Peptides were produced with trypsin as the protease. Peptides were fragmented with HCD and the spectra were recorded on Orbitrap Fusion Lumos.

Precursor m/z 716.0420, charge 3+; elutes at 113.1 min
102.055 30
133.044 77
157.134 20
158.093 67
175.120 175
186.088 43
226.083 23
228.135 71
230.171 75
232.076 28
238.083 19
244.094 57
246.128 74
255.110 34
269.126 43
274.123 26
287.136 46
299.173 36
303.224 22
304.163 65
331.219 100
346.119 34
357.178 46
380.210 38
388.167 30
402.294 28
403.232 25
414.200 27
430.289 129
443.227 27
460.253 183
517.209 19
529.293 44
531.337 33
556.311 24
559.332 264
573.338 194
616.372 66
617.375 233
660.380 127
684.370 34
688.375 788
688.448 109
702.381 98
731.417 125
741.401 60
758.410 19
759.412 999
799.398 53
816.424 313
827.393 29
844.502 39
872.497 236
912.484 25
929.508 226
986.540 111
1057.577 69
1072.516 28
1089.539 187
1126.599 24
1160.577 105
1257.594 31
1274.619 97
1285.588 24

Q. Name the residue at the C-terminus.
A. R, arginine.

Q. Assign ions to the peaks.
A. y(1) (175.120), y(2) (304.163), y(3) (403.232), y(4) (460.253), y(5) (573.338), y(6) (702.381), y(7) (816.424), y(8) (929.508), y(9) (1089.539), y(10) (1160.577), y(11) (1274.619), b(1) (331.219), b(2) (430.289), b(3) (559.332), b(4) (688.375), b(5) (759.412), b(6) (872.497), b(7) (986.540), b(8) (1057.577), y(1)-NH3 (158.093), y(2)-NH3 (287.136), y(4)-NH3 (443.227), y(5)-NH3 (556.311), y(6)-H2O (684.370), y(7)-NH3 (799.398), y(8)-NH3 (912.484), y(9)-NH3 (1072.516), y(11)-NH3 (1257.594), b(5)-H2O (741.401), a(1) (303.224), a(2) (402.294), a(3) (531.337), a(4) (660.380), a(5) (731.417), a(6) (844.502), NA internal (186.088), NE-H2O internal (226.083), IN internal (228.135), AC[+57.0215] internal (232.076), NE internal (244.094), C[+57.0215]L-CO internal (246.128), C[+57.0215]L internal (274.123), AIN internal (299.173), NAC[+57.0215] internal (346.119), LNE internal (357.178), C[+57.0215]LN internal (388.167), NELG internal (414.200), C[+57.0215]LNE internal (517.209), immonium E (102.055), immonium C(cam) (133.044), cleaved tag (230.171)

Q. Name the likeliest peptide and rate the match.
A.
  [+229.1629]-TVEEAINAC[+57.0215]LNELGVER (very strong, 99%)

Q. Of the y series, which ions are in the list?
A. y1, y2, y3, y4, y5, y6, y7, y8, y9, y10 and y11.

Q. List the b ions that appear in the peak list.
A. b1, b2, b3, b4, b5, b6, b7 and b8.